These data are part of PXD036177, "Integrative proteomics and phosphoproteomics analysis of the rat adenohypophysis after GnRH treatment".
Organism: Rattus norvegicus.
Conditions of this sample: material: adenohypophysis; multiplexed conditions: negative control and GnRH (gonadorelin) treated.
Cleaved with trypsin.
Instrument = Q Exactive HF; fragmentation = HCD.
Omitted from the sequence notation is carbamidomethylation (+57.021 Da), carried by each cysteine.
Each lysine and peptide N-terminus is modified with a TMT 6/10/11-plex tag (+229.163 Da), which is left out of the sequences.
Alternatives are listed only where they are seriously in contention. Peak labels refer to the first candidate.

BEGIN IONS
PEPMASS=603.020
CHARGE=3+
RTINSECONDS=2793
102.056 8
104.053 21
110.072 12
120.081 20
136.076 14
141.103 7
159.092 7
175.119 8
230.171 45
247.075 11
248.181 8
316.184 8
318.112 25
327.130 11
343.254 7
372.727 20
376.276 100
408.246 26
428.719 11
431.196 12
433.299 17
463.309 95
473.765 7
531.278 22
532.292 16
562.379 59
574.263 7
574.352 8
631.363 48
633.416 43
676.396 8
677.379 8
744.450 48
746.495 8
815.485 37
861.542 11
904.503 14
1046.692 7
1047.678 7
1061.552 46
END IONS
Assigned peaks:
y1 +K: 376.276
y2 +S: 463.309
y3 +V: 562.379
y4 +A: 633.416
y5 +L: 746.495
b3 +TNS: 532.292
b4 +V: 631.363
b5 +I: 744.450
b6 +A: 815.485
b8 +MD: 1061.552
int. MD: 247.075
int. AMD: 318.112
int. IAMD: 431.196
immonium M: 104.053
intact tag: 230.171
Top hit: TNSVIAMDLAVSK
Probability: 0.99
PTMs: only the fixed ones; Chemical formula: C73[13C]8H141N17[15N]2O24S; Cleavages seen: 9 of 12; Measured neutral mass: 1806.038 Da; Order not fixed by the main ion series: T1-S3, M7-D8